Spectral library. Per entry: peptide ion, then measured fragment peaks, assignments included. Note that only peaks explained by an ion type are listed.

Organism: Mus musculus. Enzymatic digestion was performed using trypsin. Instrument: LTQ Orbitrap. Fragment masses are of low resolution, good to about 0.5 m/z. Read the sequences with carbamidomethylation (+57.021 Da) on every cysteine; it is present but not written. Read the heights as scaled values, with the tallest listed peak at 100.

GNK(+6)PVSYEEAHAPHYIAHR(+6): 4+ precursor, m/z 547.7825
181.15	8	y1
318.33	12	y2
389.27	11	y3
486.00	8	y8++
502.51	23	y4 or b5
589.35	7	b6
590.13	12	y10++ or y15-H2O+++
628.60	100	y16+++
654.49	14	y11++
719.22	12	y12++
762.53	25	b14++
844.16	17	y14++ or b15++
Confidence: firm, 99%

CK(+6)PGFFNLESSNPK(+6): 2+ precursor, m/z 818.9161
295.14	4	b2
538.29	6	y5
579.14	3	b5-NH3
671.87	34	y12++
726.25	2	b6-NH3
738.86	3	y13++
743.10	4	b6
780.17	2	y7
809.63	19	p-H2O++
840.14	2	b7-NH3
894.34	6	y8
1041.34	9	y9
1082.36	3	b9-NH3
1099.27	4	b9
1324.44	2	y12-H2O
1325.45	3	y12-NH3
1342.38	100	y12
1343.50	28	y12 iso1
1370.35	5	b12-NH3
1371.33	2	b12-NH3 iso1
1387.37	5	b12
Confidence: firm, 99%